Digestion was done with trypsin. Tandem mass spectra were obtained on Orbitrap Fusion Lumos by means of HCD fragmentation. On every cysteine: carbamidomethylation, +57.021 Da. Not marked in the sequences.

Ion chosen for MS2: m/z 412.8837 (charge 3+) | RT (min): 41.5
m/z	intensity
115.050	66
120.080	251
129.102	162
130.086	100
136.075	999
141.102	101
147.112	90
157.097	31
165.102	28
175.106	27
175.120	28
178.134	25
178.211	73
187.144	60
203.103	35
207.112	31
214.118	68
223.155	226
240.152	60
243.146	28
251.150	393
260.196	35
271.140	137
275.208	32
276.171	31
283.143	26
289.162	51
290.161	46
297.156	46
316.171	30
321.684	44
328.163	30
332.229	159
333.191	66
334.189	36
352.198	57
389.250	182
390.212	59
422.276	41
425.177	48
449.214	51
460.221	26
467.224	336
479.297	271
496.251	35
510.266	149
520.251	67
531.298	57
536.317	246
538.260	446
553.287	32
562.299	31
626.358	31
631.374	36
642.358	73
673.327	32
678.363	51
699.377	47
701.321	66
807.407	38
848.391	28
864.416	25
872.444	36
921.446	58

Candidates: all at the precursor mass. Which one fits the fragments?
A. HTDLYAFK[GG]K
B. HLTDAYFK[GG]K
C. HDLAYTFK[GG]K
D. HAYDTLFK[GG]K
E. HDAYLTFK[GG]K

HLTDAYFK[GG]K, choice B. Tally of matched b and y ions: 6 for A, 10 for B, 5 for C, 5 for D and 5 for E.

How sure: 0.99
Assignments: 147.11 y1, 389.25 y2, 536.32 y3, 699.38 y4, 251.15 b2, 352.20 b3, 467.22 b4, 538.26 b5, 701.32 b6, 848.39 b7, 129.10 y1-H2O, 130.09 y1-NH3, 334.19 b3-H2O, 449.21 b4-H2O, 520.25 b5-H2O, 223.16 a2, 510.27 a5, 673.33 a6, 390.21 int FK[GG], 120.08 immonium F, 136.08 immonium Y